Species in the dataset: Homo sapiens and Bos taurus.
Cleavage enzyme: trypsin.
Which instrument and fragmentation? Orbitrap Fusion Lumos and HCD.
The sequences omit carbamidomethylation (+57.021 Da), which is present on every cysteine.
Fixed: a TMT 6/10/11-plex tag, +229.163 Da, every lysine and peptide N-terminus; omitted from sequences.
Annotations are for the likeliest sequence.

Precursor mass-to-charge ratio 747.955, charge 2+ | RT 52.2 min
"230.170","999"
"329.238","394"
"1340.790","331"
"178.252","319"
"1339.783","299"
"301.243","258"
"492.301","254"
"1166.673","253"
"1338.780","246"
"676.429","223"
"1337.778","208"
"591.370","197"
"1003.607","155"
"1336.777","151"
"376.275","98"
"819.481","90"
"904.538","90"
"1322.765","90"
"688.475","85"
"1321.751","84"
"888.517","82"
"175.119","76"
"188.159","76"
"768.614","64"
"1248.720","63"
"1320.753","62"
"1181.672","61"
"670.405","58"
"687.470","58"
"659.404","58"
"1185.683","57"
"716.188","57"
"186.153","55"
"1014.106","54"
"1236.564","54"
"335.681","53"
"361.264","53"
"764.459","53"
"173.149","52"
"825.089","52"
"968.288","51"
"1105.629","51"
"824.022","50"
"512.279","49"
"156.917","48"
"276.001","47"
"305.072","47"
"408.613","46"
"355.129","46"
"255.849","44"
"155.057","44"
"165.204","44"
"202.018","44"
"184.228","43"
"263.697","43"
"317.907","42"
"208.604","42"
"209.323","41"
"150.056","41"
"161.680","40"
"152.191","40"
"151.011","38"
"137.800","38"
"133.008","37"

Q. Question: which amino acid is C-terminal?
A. Arginine (R).

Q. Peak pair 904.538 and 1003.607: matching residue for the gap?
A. The gap is 99.069, which matches valine (V), residue mass 99.068.

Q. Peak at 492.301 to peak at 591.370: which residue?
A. The step is 99.069; valine (V) has residue mass 99.068 and matches it.

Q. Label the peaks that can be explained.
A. {"175.12": "y1 +R", "676.43": "y4 +GSK", "904.54": "y6 +VE", "1003.61": "y7 +V", "1166.67": "y8 +Y", "329.24": "b1 +V", "492.30": "b2 +Y", "591.37": "b3 +V", "819.48": "b5 +VE", "659.40": "y4-NH3", "301.24": "a1", "230.17": "intact tag"}

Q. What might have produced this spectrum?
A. VYVVEGSKR (high)

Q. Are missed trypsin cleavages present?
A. The sequence shows 1: after K8.

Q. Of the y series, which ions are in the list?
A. y1, y4, y6, y7 and y8.

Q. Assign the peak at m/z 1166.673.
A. The signal at m/z 1166.673 corresponds to y8, namely the last 8 residues (YVVEGSKR), charge 1+.